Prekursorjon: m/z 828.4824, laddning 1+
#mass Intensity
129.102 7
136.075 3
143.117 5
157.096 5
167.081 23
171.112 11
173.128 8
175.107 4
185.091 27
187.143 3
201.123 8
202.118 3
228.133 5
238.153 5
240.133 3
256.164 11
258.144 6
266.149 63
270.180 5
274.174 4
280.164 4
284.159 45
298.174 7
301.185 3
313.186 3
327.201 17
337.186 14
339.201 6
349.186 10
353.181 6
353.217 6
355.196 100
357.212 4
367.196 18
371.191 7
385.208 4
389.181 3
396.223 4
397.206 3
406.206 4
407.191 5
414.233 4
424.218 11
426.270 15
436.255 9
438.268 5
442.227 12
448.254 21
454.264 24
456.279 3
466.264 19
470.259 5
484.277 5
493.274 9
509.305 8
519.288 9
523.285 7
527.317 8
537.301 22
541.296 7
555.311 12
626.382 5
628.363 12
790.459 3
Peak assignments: 175.107 [y2], 274.174 [y3], 628.363 [y7], 201.123 [b2], 298.174 [b3], 385.208 [b4], 484.277 [b5], 555.311 [b6], 157.096 [y2-H2O], 256.164 [y3-H2O], 327.201 [y4-H2O], 367.196 [b4-H2O], 466.264 [b5-H2O], 537.301 [b6-H2O], 173.128 [a2], 270.180 [a3], 357.212 [a4], 456.279 [a5], 527.317 [a6]
Ranked matches:
1. SLPSVAVGV (0.90)
Mods: none
Error: -0.2 ppm
Intensity explained: 24%
Protein match: Polycystin-1 (PKD1, P98161)
Position in protein: 1125-1133
Order taken from the database: S1-L2, G8-V9

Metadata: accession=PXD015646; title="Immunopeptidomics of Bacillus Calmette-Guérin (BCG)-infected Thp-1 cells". The spectra come from peptides that were not subjected to protease digestion. Instrument: Orbitrap Fusion Lumos.